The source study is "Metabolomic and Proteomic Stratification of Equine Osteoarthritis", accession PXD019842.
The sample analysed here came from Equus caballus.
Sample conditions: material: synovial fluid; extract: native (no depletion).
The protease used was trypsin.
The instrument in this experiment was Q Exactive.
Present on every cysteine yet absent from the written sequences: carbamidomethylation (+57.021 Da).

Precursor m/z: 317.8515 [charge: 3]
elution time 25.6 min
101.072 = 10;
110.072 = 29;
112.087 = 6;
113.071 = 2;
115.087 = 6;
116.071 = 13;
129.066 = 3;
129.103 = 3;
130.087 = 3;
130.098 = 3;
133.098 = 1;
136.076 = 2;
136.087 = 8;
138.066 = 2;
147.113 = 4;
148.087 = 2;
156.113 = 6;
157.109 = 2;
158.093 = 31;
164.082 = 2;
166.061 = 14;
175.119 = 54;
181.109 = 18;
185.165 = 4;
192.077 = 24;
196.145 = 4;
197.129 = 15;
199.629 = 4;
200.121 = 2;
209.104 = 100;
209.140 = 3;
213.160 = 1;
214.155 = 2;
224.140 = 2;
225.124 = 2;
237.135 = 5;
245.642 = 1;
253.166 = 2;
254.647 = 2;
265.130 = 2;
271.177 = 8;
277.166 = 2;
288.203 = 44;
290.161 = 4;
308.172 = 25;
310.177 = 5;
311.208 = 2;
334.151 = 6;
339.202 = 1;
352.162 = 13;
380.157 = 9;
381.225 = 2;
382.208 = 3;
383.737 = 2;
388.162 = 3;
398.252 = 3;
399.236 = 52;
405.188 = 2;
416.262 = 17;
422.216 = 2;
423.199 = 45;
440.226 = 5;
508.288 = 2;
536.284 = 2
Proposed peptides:
1) AHVDIQLR [99%]
Modifications: none
Formula: C41H70N14O12
Bond coverage: 6 of 7
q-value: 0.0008
Protein match: Thiol proteinase inhibitor (KNG1, A0A5F5PUE2)
Location: 235-242
Organism: Equus caballus
Measured neutral mass: 950.533 Da
Order not fixed by the main ion series: A1-H2
Ion assignments:
101.072 = 10 <immonium Q>;
110.072 = 29 <immonium H>;
112.087 = 6 <immonium R-NH3>;
113.071 = 2 <none>;
115.087 = 6 <none>;
116.071 = 13 <none>;
129.066 = 3 <none>;
129.103 = 3 <none>;
130.087 = 3 <none>;
130.098 = 3 <none>;
133.098 = 1 <none>;
136.076 = 2 <none>;
136.087 = 8 <none>;
138.066 = 2 <none>;
147.113 = 4 <none>;
148.087 = 2 <none>;
156.113 = 6 <none>;
157.109 = 2 <y1-H2O>;
158.093 = 31 <y1-NH3>;
164.082 = 2 <none>;
166.061 = 14 <none>;
175.119 = 54 <y1>;
181.109 = 18 <a2>;
185.165 = 4 <none>;
192.077 = 24 <none>;
196.145 = 4 <none>;
197.129 = 15 <none>;
199.629 = 4 <none>;
200.121 = 2 <y3-NH3^2>;
209.104 = 100 <b2>;
209.140 = 3 <HV-CO internal>;
213.160 = 1 <none>;
214.155 = 2 <none>;
224.140 = 2 <none>;
225.124 = 2 <none>;
237.135 = 5 <HV internal>;
245.642 = 1 <none>;
253.166 = 2 <none>;
254.647 = 2 <none>;
265.130 = 2 <none>;
271.177 = 8 <y2-NH3>;
277.166 = 2 <none>;
288.203 = 44 <y2>;
290.161 = 4 <b3-H2O>;
308.172 = 25 <b3>;
310.177 = 5 <none>;
311.208 = 2 <none>;
334.151 = 6 <none>;
339.202 = 1 <none>;
352.162 = 13 <HVD internal>;
380.157 = 9 <none>;
381.225 = 2 <none>;
382.208 = 3 <none>;
383.737 = 2 <none>;
388.162 = 3 <none>;
398.252 = 3 <y3-H2O>;
399.236 = 52 <y3-NH3>;
405.188 = 2 <b4-H2O>;
416.262 = 17 <y3>;
422.216 = 2 <none>;
423.199 = 45 <b4>;
440.226 = 5 <none>;
508.288 = 2 <a5>;
536.284 = 2 <b5>